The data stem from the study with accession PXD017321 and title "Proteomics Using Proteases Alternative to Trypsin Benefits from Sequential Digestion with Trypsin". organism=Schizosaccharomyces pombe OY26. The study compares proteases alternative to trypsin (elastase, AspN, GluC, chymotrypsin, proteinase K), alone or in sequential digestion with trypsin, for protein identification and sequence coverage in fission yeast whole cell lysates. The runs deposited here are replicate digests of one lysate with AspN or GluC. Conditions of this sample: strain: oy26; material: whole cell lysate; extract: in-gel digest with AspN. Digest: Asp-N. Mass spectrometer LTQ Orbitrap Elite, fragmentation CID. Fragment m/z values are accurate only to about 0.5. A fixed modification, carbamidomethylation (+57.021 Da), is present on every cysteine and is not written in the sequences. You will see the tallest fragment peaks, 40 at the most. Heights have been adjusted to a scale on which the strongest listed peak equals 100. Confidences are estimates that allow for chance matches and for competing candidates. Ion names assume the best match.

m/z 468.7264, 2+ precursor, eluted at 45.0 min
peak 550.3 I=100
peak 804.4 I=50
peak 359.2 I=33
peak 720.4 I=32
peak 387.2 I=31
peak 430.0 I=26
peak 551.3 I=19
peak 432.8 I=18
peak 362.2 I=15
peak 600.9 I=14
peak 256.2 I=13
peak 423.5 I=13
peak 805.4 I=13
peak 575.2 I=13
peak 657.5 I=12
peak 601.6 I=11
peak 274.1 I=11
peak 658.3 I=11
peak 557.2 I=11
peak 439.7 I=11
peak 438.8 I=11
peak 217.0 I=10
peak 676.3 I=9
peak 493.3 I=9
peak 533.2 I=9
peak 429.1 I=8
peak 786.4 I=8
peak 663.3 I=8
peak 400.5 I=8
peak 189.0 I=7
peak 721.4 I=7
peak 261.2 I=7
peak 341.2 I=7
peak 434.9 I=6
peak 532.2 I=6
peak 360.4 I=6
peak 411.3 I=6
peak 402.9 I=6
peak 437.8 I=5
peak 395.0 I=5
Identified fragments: y2 +KN at 261.2; y3 +T at 362.2; y4 +M at 493.3; y5 +G at 550.3; y6 +I at 663.3; y7 +G at 720.4; y8 2+ +T at 411.3; b2 +DT at 217.0; b3 +G at 274.1; b4 +I at 387.2; b6 +GM at 575.2; b7 +T at 676.3; b8 +K at 804.4; y5-H2O at 532.2; y5-NH3 at 533.2; b3-H2O at 256.2; b6-H2O at 557.2; b8-H2O at 786.4; a2 at 189.0; a4 at 359.2; y5 iso1 at 551.3; y7 iso1 at 721.4; b8 iso1 at 805.4
Match: DTGIGMTKN [99%]
Bond coverage: 8 of 8